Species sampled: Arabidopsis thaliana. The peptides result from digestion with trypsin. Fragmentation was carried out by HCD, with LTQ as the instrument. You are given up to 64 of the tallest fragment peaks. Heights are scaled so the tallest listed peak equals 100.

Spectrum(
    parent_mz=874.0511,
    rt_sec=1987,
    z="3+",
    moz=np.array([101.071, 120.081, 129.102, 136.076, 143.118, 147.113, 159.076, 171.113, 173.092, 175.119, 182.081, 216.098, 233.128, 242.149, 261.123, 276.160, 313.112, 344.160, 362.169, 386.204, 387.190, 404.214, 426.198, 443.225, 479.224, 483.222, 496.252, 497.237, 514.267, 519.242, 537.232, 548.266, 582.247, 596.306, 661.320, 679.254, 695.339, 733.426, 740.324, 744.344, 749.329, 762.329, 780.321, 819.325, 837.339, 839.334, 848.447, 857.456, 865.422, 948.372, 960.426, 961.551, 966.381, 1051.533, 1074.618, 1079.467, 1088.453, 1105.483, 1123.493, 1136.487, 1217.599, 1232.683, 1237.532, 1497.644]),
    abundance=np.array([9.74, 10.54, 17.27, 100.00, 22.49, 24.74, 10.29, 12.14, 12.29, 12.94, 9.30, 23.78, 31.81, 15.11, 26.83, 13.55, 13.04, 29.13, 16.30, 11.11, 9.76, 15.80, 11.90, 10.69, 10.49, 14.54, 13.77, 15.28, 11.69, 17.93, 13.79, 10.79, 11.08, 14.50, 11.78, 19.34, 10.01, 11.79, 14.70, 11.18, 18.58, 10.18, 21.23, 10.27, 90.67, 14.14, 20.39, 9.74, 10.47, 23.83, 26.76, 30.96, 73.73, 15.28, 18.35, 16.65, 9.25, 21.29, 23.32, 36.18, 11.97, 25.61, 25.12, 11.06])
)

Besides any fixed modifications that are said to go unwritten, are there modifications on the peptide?
Reportable modification: yes; carbamidomethylation on C20.

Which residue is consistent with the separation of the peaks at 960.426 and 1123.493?
The observed gap, 163.067, agrees with the residue mass of tyrosine (Y), 163.063.

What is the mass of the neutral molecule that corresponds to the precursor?
Evaluating 3 × (m/z − 1.00728) gives 2619.131 Da.

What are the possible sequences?
TNGGLATETDYPYTGIEGTC[Carbamidomethyl]DQEK
Chance of being right: 0.99

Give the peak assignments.
136.076 imm. Y, 837.339 y7+, 966.381 y8+, 1136.487 y10+, 233.128 int YP-CO, 344.160 int PYT-H2O, 261.123 int YP, 960.426 b10+, 1237.532 y11+, 147.113 y1+, 948.372 y8-H2O+, 216.098 b2+, 1123.493 b11+, 143.118 int GL-CO, 1105.483 b11-H2O+, 780.321 y6+, 749.329 y13++, 519.242 y4+, 129.102 y1-H2O+, 1079.467 y9+, 362.169 int PYT, 404.214 y3+, 497.237 b6-NH3+, 242.149 int GLA, 740.324 y13-H2O++, 496.252 b6-H2O+, 276.160 y2+, 313.112 b4-NH3+, 173.092 int AT, 171.113 int GL, 426.198 b5-NH3+, 661.320 int PYTGIE, 514.267 b6+, 744.344 b8+, 386.204 y3-H2O+, 1497.644 y13+, 443.225 b5+, 159.076 int TG, 819.325 y7-H2O+, 387.190 y3-NH3+, 101.071 imm. Q